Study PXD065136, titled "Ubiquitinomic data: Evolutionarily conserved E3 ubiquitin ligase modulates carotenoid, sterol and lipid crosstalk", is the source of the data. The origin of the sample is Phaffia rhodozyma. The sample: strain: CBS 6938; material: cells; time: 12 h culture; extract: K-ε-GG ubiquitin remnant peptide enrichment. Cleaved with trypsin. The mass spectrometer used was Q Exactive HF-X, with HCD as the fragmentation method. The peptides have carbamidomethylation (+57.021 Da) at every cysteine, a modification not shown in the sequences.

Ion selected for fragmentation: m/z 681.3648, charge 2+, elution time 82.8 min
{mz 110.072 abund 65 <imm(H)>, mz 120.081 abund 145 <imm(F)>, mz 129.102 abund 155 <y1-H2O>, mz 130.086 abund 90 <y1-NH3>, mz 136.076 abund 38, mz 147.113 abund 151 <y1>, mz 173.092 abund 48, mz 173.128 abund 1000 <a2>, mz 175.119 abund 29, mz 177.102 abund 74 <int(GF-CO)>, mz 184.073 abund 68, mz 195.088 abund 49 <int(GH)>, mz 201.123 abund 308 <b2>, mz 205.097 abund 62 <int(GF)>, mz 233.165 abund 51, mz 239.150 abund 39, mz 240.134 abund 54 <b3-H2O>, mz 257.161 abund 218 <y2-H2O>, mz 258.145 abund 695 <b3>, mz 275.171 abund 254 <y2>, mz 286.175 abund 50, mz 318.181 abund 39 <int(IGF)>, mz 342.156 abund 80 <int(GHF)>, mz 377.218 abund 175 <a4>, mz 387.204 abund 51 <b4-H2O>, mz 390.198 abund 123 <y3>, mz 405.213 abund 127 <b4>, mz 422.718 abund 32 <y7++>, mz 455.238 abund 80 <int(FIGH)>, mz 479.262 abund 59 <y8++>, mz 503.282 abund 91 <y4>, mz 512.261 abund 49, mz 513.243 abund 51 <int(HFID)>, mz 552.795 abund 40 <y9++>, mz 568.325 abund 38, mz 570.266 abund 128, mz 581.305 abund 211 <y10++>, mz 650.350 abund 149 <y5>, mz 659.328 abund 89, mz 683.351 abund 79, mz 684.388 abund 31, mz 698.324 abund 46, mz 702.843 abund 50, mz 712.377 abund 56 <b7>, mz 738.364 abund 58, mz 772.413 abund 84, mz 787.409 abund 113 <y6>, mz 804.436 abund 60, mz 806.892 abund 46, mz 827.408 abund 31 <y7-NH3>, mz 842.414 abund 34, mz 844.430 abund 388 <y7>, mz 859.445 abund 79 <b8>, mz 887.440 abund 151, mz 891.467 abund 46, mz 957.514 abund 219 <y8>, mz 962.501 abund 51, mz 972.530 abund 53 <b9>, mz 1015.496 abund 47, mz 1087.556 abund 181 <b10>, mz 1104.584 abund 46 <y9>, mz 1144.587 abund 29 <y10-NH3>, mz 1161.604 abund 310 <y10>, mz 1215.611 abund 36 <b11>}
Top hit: SIGFIGHFIDQK (high, 99%)
Modified residues: none | Molecular formula: C64H96N16O17 | Monoisotopic mass: 1360.7139 Da | Mass error: +0.8 ppm | Cleavages seen: 10 of 11 | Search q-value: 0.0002